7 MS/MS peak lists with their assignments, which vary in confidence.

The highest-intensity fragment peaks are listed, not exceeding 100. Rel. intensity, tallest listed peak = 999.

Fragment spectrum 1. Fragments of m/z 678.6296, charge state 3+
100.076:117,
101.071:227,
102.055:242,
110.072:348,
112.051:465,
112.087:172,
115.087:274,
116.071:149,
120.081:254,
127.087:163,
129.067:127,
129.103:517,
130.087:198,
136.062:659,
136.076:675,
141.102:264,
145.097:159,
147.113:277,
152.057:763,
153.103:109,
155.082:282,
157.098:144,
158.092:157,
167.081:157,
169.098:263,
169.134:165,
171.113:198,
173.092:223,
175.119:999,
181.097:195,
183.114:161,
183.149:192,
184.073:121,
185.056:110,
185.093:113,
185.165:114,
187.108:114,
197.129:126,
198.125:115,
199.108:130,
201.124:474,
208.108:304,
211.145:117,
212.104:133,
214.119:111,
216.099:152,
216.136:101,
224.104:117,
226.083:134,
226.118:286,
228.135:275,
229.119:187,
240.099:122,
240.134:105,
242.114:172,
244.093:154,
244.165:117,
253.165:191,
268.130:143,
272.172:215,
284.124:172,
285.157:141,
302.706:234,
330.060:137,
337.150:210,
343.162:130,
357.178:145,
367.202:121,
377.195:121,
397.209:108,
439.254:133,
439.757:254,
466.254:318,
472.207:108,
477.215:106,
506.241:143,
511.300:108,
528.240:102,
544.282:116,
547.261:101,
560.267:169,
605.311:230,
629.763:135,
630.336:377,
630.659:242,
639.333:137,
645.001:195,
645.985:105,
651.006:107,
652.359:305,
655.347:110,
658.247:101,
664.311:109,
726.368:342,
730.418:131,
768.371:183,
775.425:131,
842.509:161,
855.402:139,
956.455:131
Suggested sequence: EPQSAGT[Phospho]PSAATSYVEAMR with an M+1 precursor (50%); or EPQSAGTPS[Phospho]AATSYVEAMR with an M+1 precursor (25%); or EPQS[Phospho]AGTPSAATSYVEAMR with an M+1 precursor (15%)
Protein match: C2H2-type domain-containing protein (NCU02994, Q1K941) | Observed mass: 2032.867 Da (M+1 peak)
Annotated peaks, taking the likeliest candidate: y1+ 175.119, y3+ 377.195, y4+ 506.241, y5+ 605.311, y6+ 768.371, y7+ 855.402, y8+ 956.455, y1-NH3+ 158.092, b3-H2O+ 337.150, a1+ 102.055, a2+ 199.108, imm(Q) 101.071, imm(R-NH3) 112.087, imm(Y) 136.076

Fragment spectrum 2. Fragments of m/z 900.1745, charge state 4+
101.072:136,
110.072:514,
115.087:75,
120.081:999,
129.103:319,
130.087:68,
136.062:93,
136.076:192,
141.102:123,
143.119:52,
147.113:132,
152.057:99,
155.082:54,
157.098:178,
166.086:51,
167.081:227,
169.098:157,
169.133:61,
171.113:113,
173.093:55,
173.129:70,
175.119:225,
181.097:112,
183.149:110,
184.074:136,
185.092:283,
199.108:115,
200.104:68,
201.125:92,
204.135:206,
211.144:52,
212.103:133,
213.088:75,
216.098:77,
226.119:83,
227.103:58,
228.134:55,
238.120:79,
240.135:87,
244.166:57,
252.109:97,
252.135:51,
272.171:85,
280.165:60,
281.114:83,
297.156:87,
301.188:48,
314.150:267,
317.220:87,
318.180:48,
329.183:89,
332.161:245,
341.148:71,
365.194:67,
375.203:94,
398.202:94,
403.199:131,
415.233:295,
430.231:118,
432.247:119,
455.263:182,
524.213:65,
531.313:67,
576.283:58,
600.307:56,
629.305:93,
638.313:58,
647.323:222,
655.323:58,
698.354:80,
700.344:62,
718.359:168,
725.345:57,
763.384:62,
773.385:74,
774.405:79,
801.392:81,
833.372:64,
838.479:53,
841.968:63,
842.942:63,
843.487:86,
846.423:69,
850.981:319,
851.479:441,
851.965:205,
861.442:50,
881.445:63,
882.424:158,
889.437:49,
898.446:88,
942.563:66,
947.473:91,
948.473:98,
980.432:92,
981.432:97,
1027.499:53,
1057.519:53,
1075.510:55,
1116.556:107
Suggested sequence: PSFAPDQNS[Phospho]PIYQHSPAVVHLNPAGQYGQPNGK with an M+2 precursor (65%); or PSFAPDQN[Deamidated]S[Phospho]PIYQHSPAVVHLNPAGQYGQPNGK with an M+1 precursor (10%); or PSFAPDQNSPIYQHS[Phospho]PAVVHLNPAGQYGQPNGK with an M+2 precursor (5%); or PSFAPDQNS[Phospho]PIYQHSPAVVHLN[Deamidated]PAGQYGQPNGK with an M+1 precursor (5%); or something else (15%)
Protein match: 1-phosphatidylinositol-4-phosphate 5-kinase (mss4, Q7S575) | Observed mass: 3596.669 Da (M+2 peak)
Annotated peaks, taking the likeliest candidate: y1+ 147.113, y2+ 204.135, y3+ 318.180, y4+ 415.233, y6+ 600.307, y7+ 763.384, y11+ 1116.556, b2+ 185.092, b3+ 332.161, b4+ 403.199, y1-H2O+ 129.103, y1-NH3+ 130.087, y4-NH3+ 398.202, y20-NH3++ 1027.499, b2-H2O+ 167.081, b3-H2O+ 314.150, a2+ 157.098, a4+ 375.203, int(PAG) 226.119, int(PDQ) 341.148, int(HLN) 365.194, imm(Q) 101.072, imm(H) 110.072, imm(F) 120.081, imm(Y) 136.076

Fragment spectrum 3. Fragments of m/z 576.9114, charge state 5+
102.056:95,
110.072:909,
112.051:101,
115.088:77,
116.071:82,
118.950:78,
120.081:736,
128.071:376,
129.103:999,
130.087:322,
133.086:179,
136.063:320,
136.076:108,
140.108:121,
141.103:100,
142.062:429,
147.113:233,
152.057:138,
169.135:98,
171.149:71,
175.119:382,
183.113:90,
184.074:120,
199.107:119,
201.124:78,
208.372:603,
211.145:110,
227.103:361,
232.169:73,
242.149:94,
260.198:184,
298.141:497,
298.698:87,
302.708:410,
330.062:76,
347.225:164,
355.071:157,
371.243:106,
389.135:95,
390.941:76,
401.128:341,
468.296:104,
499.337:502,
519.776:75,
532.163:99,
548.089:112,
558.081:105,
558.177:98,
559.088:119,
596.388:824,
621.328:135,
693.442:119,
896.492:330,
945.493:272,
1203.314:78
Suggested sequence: LQS[Phospho]RPSYIAKPRESPVPEAPPPVRK with an M+1 precursor (25%); or LQSRPSYIAKPRES[Phospho]PVPEAPPPVRK with an M+1 precursor (25%); or LQSRPS[Phospho]YIAKPRESPVPEAPPPVRK with an M+1 precursor (25%); or LQSRPSY[Phospho]IAKPRESPVPEAPPPVRK with an M+1 precursor (10%)
Protein match: Transcription initiation factor TFIID subunit 2 (NCU02052, V5IP24) | Observed mass: 2879.521 Da (M+1 peak)
Annotated peaks, taking the likeliest candidate: y1+ 147.113, y4+ 499.337, y5+ 596.388, y5++ 298.698, y6+ 693.442, y6++ 347.225, b2+ 242.149, b16++ 945.493, y1-H2O+ 129.103, y1-NH3+ 130.087, b16-H3PO4++ 896.492, int(PEA) 298.141, imm(E) 102.056, imm(Y) 136.076

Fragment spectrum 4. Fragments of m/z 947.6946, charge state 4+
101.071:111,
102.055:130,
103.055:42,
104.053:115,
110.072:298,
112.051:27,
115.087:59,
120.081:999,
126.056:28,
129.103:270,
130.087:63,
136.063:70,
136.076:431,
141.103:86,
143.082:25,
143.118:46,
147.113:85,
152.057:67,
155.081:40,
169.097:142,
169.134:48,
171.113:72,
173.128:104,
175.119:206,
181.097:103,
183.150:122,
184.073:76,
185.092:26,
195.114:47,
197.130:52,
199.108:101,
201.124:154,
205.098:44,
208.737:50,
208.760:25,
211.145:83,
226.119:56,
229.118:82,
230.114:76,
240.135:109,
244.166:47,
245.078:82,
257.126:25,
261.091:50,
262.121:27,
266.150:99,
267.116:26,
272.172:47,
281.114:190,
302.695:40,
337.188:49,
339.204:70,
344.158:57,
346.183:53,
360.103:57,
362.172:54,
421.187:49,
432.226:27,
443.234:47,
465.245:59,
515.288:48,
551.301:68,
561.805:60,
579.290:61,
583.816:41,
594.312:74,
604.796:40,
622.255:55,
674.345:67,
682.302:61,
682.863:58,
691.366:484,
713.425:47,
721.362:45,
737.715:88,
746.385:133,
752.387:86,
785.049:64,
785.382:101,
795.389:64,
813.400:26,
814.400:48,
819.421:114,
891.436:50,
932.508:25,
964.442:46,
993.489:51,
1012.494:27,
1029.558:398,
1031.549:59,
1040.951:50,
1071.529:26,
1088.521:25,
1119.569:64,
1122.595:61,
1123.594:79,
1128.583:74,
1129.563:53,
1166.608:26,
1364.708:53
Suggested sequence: FGFGGISFPTY[Phospho]MEPPAAQQQTSPTHPIQPPGHQR with an M+1 precursor (45%); or FGFGGISFPTYMEPPAAQQQTS[Phospho]PTHPIQPPGHQR with an M+1 precursor (25%); or FGFGGISFPTYMEPPAAQQQT[Phospho]SPTHPIQPPGHQR with an M+1 precursor (10%); or FGFGGIS[Phospho]FPTYMEPPAAQQQTSPTHPIQPPGHQR with an M+1 precursor (5%); or something else (15%)
Protein match: Rho guanyl nucleotide exchange factor (rgf3, V5IQ08) | Observed mass: 3786.749 Da (M+1 peak)
Annotated peaks, taking the likeliest candidate: y1+ 175.119, y5+ 594.312, y6+ 691.366, y6++ 346.183, y7+ 819.421, y8+ 932.508, y9+ 1029.558, y9++ 515.288, y10+ 1166.608, y10++ 583.816, y12+ 1364.708, y12++ 682.863, b2+ 205.098, b6+ 579.290, b8+ 813.400, y6-NH3+ 674.345, y21-NH3++ 1128.583, b8-H2O+ 795.389, b10-H2O+ 993.489, a6+ 551.301, int(AA-CO) 115.087, int(PA-CO) 141.103, int(AA) 143.082, int(GI-CO) 143.118, int(PG) 155.081, int(PA) 169.097, int(GI) 171.113, int(IS-CO) 173.128, int(PT-H2O) 181.097, int(PI-CO) 183.150, int(SP) 185.092, int(PP) 195.114, int(PT) 199.108, int(IS) 201.124, int(PI) 211.145, int(QP) 226.119, int(QT) 230.114, int(PAA) 240.135, int(QQ) 257.126, int(ME) 261.091, int(GFG) 262.121, int(PPA) 266.150, int(PPAA) 337.188, int(PIQ) 339.204, int(PPAAQ) 465.245, imm(Q) 101.071, imm(E) 102.055, imm(M) 104.053, imm(H) 110.072, imm(F) 120.081, imm(Y) 136.076, b8+ 13C 814.400

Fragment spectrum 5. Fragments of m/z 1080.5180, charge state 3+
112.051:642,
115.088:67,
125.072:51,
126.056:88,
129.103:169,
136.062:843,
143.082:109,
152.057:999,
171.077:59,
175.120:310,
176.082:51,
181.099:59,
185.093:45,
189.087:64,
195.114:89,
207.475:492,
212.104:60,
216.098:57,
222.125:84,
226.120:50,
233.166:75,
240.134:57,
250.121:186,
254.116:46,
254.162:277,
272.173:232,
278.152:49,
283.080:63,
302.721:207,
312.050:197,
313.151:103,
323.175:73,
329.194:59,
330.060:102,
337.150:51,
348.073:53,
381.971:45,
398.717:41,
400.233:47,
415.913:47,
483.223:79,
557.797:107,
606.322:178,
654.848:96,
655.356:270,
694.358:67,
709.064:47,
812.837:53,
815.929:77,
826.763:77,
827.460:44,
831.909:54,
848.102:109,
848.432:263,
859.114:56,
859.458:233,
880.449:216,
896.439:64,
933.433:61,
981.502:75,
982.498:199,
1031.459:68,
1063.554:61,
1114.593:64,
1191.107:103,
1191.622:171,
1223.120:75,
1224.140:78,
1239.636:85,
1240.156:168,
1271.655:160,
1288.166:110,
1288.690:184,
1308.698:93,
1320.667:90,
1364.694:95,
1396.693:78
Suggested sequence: AASTST[Phospho]PPPQQM[Oxidation]SARPPQPPPPTTAVSASQR with an M+2 precursor (55%); or AASTS[Phospho]TPPPQQM[Oxidation]SARPPQPPPPTTAVSASQR with an M+2 precursor (20%); or AAS[Phospho]TSTPPPQQM[Oxidation]SARPPQPPPPTTAVSASQR with an M+2 precursor (10%); or AAST[Phospho]STPPPQQM[Oxidation]SARPPQPPPPTTAVSASQR with an M+2 precursor (5%)
Protein match: SANT domain-containing protein (NCU10346, V5IN25) | Observed mass: 3238.532 Da (M+2 peak)
Annotated peaks, taking the likeliest candidate: y1+ 175.120, y11+ 1114.593, y11++ 557.797, y12++ 606.322, y13+ 1308.698, y13++ 654.848, y16++ 815.929, y23++ 1223.120, y24++ 1271.655, b2+ 143.082, y4-H2O++ 222.125, b2-H2O+ 125.072, b3-H2O+ 212.104, b4-H2O+ 313.151, a2+ 115.088

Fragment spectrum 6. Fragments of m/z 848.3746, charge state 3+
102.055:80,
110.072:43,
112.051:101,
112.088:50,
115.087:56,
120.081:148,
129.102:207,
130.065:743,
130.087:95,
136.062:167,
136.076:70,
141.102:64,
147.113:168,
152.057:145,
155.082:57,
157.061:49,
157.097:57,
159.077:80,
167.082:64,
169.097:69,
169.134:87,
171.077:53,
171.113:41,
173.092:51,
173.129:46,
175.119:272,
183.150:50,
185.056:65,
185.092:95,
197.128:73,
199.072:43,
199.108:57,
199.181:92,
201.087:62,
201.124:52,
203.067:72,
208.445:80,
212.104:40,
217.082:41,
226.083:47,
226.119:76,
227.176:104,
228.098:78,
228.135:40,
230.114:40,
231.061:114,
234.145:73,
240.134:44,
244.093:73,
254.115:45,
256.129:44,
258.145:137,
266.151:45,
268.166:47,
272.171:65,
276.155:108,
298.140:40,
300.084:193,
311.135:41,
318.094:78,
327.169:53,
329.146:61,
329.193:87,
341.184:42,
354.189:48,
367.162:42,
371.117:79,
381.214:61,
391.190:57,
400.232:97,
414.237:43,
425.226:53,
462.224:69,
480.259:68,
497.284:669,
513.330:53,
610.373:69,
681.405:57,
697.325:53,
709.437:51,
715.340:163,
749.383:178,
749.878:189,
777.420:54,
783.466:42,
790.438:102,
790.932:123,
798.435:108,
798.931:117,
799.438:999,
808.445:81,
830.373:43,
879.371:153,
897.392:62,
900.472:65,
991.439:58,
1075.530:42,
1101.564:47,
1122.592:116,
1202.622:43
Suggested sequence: DDSASSSLSPVAPRT[Phospho]PTAMEADEK with an M+1 precursor (50%); or DDSASSSLS[Phospho]PVAPRTPTAMEADEK with an M+1 precursor (25%); or something else (25%)
Observed mass: 2542.102 Da (M+1 peak)
Annotated peaks, taking the likeliest candidate: y1+ 147.113, y2+ 276.155, y3+ 391.190, y4+ 462.224, y9+ 991.439, b2+ 231.061, b3+ 318.094, y1-H2O+ 129.102, y1-NH3+ 130.087, y2-H2O+ 258.145, y14-H3PO4++ 749.383, b3-H2O+ 300.084, b4-H2O+ 371.117, a2+ 203.067, imm(E) 102.055, imm(R-NH3) 112.088, y14-H3PO4++ 13C 749.878

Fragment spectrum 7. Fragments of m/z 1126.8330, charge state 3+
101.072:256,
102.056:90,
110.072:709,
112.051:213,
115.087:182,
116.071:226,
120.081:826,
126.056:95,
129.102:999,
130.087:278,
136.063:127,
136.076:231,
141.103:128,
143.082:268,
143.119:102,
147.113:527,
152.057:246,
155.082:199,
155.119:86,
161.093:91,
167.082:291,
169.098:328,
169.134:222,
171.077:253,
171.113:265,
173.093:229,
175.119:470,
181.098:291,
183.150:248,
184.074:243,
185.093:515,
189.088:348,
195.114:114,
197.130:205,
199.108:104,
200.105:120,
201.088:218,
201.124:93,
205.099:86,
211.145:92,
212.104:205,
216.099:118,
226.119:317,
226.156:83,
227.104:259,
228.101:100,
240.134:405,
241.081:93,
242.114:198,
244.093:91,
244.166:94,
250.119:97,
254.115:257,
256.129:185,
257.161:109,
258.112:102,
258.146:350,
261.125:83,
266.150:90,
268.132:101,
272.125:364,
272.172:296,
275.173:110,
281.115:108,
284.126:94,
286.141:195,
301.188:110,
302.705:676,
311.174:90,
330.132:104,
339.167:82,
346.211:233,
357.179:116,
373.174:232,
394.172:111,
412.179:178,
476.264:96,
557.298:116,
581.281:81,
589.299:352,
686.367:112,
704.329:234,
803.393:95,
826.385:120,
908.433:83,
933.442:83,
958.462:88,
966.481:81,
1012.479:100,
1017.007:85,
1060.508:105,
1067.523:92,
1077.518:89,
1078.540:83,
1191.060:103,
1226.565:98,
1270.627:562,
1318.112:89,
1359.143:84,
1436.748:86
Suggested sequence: STTTGPTS[Phospho]LADELSDAVDHEPIQEVDNEAQK with an M+1 precursor (35%); or STTTGPT[Phospho]SLADELSDAVDHEPIQEVDNEAQK with an M+1 precursor (35%); or STT[Phospho]TGPTSLADELSDAVDHEPIQEVDNEAQK with an M+1 precursor (5%); or STTT[Phospho]GPTSLADELSDAVDHEPIQEVDNEAQK with an M+1 precursor (5%); or something else (20%)
Protein match: M protein, serotype 2.1 (NCU08962, Q7S7F2) | Observed mass: 3377.477 Da (M+1 peak)
Annotated peaks, taking the likeliest candidate: y1+ 147.113, y2+ 275.173, y3+ 346.211, y5+ 589.299, y6+ 704.329, y7+ 803.393, y9+ 1060.508, y11+ 1270.627, y14++ 826.385, y18++ 1012.479, y21++ 1191.060, y22++ 1226.565, b2+ 189.088, y1-H2O+ 129.102, y1-NH3+ 130.087, y2-H2O+ 257.161, y2-NH3+ 258.146, b2-H2O+ 171.077, b3-H2O+ 272.125, b4-H2O+ 373.174, a2+ 161.093, int(TGP) 256.129, int(DAV) 286.141, int(QEV-H2O) 339.167, int(QEV) 357.179, imm(Q) 101.072, imm(E) 102.056, imm(H) 110.072

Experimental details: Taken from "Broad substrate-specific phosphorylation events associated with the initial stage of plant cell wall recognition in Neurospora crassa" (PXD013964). The sample was obtained from Neurospora crassa. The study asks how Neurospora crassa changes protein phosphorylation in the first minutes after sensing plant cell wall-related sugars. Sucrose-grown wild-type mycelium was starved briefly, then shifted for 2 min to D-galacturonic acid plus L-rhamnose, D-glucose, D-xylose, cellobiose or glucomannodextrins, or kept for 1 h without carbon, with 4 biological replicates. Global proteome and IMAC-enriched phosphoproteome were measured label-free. Protease: trypsin. What were the spectra measured on? Q Exactive.